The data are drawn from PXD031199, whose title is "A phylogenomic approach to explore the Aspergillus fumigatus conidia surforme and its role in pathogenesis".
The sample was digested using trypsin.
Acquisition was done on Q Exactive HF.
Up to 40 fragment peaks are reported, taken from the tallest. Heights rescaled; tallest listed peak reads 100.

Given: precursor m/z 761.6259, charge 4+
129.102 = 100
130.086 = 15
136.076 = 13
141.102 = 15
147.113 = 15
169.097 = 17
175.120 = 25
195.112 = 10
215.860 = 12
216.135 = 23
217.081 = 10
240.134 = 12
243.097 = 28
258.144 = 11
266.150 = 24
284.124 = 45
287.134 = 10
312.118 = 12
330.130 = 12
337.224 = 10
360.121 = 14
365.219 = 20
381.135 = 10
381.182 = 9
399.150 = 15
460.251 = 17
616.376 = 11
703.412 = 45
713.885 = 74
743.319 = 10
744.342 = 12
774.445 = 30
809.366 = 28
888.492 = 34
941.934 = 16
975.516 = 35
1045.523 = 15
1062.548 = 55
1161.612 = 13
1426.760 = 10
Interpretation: (ac)-AESSEKSTQESKPADPPAVSSNASARLEK
P(correct): 90%
Modifications: acetylation on the N-terminus
Formula: C125H207N37O51
Monoisotopic mass: 3042.4742 Da
Error: +0.1 ppm
Backbone bonds with an ion: 11 of 28
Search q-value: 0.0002
Precursor neutral mass: 3042.474 Da
Order taken from the database: A1-E2, S4-D15, P16-A18, A25-E28
Peak labels: 129.102 y1-H2O, 130.086 y1-NH3, 141.102 internal PA-CO, 147.113 y1, 169.097 internal PA, 195.112 internal PP, 216.135 internal KS, 217.081 internal ES, 243.097 b2, 258.144 y2-H2O, 266.150 internal PPA, 284.124 internal PAD, 312.118 b3-H2O, 330.130 b3, 365.219 internal PPAV, 399.150 b4-H2O, 616.376 y5, 703.412 y6, 713.885 y14^2+, 743.319 b7-H2O, 774.445 y7, 809.366 b15^2+, 888.492 y8, 941.934 b18^2+, 975.516 y9, 1045.523 y10-NH3, 1062.548 y10, 1161.612 y11, 1426.760 y14